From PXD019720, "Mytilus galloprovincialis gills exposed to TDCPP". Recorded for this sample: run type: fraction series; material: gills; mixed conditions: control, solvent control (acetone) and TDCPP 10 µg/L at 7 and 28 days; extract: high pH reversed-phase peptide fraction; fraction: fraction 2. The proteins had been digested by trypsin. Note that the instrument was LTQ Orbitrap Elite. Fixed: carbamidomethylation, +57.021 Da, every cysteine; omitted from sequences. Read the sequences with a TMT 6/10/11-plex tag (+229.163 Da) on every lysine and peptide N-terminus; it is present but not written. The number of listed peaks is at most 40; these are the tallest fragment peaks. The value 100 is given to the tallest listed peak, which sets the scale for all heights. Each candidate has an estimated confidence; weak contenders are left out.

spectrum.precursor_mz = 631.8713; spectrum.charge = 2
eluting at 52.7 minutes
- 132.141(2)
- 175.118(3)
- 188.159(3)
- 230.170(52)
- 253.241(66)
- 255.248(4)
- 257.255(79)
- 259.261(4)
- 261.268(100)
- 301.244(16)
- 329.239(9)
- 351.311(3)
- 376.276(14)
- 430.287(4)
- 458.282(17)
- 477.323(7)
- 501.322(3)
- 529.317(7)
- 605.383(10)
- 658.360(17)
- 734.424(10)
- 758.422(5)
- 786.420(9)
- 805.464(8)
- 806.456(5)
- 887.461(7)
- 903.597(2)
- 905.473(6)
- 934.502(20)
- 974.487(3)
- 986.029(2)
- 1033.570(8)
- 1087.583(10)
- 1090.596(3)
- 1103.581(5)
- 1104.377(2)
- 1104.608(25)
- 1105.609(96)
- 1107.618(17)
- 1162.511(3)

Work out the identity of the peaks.
230.170 -> whole tag; 301.244 -> a1; 329.239 -> b1; 376.276 -> y1; 430.287 -> a2; 458.282 -> b2; 477.323 -> y2; 501.322 -> a3; 529.317 -> b3; 605.383 -> y3; 658.360 -> b4; 734.424 -> y4; 758.422 -> a5; 786.420 -> b5; 805.464 -> y5; 887.461 -> b6; 934.502 -> y6

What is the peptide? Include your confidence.
VEAEQTK, firm, 99%

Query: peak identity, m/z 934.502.
The peak at m/z 934.502 is assigned to y6, which represents the last 6 residues (EAEQTK), charge 1+.

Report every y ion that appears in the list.
y1, y2, y3, y4, y5 and y6.

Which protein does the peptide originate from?
Protein kinase domain-containing protein (MGAL_10B041998, A0A8B6DPF9), residues 655 to 661.